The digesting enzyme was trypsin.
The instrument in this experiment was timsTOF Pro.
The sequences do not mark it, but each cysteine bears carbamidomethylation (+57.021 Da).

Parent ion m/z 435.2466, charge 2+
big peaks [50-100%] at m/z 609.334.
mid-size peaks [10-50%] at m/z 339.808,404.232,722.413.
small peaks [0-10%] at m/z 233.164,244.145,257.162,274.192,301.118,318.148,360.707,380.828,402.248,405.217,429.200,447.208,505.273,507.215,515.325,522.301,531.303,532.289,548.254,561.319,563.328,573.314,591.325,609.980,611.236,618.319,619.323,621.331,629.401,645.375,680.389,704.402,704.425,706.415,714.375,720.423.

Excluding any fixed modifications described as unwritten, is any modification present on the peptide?
The answer is no.

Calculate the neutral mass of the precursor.
868.479 Da, where the mass equals 2 times (m/z − 1.00728).

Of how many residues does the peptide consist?
Residue count: 7.

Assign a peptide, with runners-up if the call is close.
FLSTFVR
ID confidence: almost certain, 99%

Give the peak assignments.
233.164	a2
257.162	y2-NH3
274.192	y2
404.232	y3-NH3
505.273	y4-NH3
522.301	y4
591.325	y5-H2O
609.334	y5
704.402	y6-H2O
722.413	y6

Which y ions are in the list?
y2, y4, y5 and y6.

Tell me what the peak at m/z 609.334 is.
For m/z 609.334, the assignment is y5: the last 5 residues (STFVR), charge 1+.

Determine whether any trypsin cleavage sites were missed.
None present.